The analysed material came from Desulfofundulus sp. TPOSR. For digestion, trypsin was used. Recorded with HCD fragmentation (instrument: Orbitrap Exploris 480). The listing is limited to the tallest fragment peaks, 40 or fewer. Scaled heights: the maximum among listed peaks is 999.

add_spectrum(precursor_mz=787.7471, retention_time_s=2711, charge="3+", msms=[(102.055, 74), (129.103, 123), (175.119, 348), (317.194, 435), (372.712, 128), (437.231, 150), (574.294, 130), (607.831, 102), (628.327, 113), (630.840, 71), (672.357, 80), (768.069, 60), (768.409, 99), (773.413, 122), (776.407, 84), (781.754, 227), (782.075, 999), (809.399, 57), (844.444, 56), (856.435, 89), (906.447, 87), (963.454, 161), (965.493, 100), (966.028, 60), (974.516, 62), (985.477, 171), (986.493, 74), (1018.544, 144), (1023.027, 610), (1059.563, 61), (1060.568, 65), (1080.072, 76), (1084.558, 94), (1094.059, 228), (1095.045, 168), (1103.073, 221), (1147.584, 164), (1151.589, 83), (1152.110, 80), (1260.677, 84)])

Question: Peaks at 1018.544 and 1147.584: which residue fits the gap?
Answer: The peaks are 129.040 apart, matching glutamate (E) with residue mass 129.043.

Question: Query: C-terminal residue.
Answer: Arginine, i.e. R.

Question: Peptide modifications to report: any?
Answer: No.

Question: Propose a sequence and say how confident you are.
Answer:
* RSGQFVTLEELVEEVGRDAAR (prob. 99%)

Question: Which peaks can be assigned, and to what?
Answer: y1 (175.12), y3 (317.19), y7(2+) (372.71), y8(2+) (437.23), y11(2+) (607.83), y12(2+) (672.36), y19(2+) (1059.56), y20(2+) (1103.07), b7 (776.41), b9 (1018.54), b10 (1147.58), b10(2+) (574.29), b11 (1260.68), b11(2+) (630.84), b14(2+) (809.40), b17(2+) (965.49), b18(2+) (1023.03), b20(2+) (1094.06), y6-NH3 (628.33), y8-NH3 (856.44), y9-NH3 (985.48), y10-NH3 (1084.56), p-H2O(3+) (781.75), p-NH3(3+) (782.08), imm. E (102.06)

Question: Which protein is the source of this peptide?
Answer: Arginine--tRNA ligase (argS, A0A1M6KBN1, Desulfofundulus thermosubterraneus), residues 390 to 410.

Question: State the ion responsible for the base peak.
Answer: That's p-NH3(3+) at m/z 782.075, in other words the whole peptide after loss of ammonia.

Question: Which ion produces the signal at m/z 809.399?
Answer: The ion b14(2+) gives the peak at m/z 809.399; it corresponds to the first 14 residues (RSGQFVTLEELVEE), charge 2+.

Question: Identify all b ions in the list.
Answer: b7, b9, b10, b11, b14, b17, b18 and b20.